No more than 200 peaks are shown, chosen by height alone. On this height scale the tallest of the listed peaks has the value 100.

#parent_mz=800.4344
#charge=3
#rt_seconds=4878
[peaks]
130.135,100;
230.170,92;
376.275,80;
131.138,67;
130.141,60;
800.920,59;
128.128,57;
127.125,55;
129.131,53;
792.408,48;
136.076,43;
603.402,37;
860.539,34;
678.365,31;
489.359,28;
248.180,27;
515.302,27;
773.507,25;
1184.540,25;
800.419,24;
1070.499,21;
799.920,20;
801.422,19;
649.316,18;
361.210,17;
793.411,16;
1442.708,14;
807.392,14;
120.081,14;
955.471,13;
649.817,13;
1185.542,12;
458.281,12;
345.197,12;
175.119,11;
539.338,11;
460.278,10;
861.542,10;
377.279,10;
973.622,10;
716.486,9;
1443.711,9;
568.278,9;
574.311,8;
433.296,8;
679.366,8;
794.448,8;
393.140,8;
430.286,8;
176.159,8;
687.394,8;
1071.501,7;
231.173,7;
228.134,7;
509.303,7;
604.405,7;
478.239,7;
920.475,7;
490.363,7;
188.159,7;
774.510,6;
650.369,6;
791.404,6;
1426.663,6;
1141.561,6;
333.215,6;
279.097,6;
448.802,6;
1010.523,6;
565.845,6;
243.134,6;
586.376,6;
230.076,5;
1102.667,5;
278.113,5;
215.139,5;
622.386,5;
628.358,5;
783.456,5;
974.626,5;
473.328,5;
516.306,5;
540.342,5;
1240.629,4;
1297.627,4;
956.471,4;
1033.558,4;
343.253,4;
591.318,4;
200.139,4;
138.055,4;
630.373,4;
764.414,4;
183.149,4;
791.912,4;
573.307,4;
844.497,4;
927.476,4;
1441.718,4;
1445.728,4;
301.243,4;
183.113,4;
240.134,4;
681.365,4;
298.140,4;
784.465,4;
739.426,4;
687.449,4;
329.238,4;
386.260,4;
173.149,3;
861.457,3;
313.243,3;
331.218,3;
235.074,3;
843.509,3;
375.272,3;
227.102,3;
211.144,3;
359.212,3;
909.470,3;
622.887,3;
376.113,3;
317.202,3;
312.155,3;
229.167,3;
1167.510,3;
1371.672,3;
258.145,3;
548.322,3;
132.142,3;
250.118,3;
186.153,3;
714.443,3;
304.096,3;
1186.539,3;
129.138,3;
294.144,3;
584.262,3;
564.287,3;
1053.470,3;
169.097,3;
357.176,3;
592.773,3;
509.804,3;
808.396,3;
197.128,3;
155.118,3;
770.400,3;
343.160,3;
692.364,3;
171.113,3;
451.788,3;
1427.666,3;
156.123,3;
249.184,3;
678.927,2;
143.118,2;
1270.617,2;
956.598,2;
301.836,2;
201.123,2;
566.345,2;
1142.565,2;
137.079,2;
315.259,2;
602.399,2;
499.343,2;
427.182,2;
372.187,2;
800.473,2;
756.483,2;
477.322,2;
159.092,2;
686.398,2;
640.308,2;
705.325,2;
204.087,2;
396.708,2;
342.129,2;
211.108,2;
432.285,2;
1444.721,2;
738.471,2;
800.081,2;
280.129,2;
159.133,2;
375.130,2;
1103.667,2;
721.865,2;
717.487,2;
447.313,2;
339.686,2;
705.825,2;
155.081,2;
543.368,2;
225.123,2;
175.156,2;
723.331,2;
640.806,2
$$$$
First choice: [+229.1629]-DLGYNYDNLEISGLNLK[+229.1629]
Estimated probability: 0.99
Formula: C102[13C]8H173N23[15N]2O34
Theoretical neutral mass: 2398.2786 Da
Intensity explained: 64%
Cleavages seen: 16 of 16
Protein match: Hemocyanin type 1 (A0A7R6RYX0)
Location: 2372-2388
Cleavage: one end was not made by the enzyme
Annotation:
y1	376.275
y2	489.359
y3	603.402
y4	716.486
y5	773.507
y6	860.539
y7	973.622
y8	1102.667
b1	345.197
b2	458.281
b3	515.302
b4	678.365
b5	792.408
b6	955.471
b7	1070.499
b8	1184.540
b9	1297.627
b10	1426.663
y3-NH3	586.376
y5-NH3	756.483
y6-NH3	843.509
y7-NH3	956.598
b7-NH3	1053.470
b8-NH3	1167.510
a1	317.202
a2	430.286
a4	650.369
a5	764.414
a6	927.476
internal LG-CO	143.118
internal LG	171.113
internal IS-H2O	183.113
internal NL-CO	200.139
internal IS	201.123
internal LE-CO	215.139
internal LE-H2O	225.123
internal NL	228.134
internal DN	230.076
internal ISG-H2O	240.134
internal LE	243.134
internal YN-CO	250.118
internal ISG	258.145
internal YN	278.113
internal YD	279.097
internal DNL	343.160
internal NLE	357.176
internal SGLN	372.187
internal NYD	393.140
immonium Y	136.076
whole tag	230.170
reporter ion	127.125
reporter ion	128.128
reporter ion	129.131
reporter ion	129.138
reporter ion	130.135
reporter ion	130.141
reporter ion	131.138
reporter ion iso1	132.142
immonium Y iso1	137.079
whole tag iso1	231.173
y1 iso1	377.279
y2 iso1	490.363
b3 iso1	516.306
y3 iso1	604.405
b4 iso1	679.366
y4 iso1	717.487
y5 iso1	774.510
b5 iso1	793.411
y6 iso1	861.542
b6 iso1	956.471
y7 iso1	974.626
b7 iso1	1071.501
y8 iso1	1103.667
b8 iso1	1185.542
b8 iso2	1186.539
b10 iso1	1427.666

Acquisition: The analysed material came from Haliotis discus hannai. Experimental condition: run type: fraction series; material: cerebral ganglion; time of day: 00:00 (group D) and 12:00 (group L) mixed in TMT set. Peptides were generated by digestion with trypsin. MS/MS on LTQ FT, fragmentation by HCD.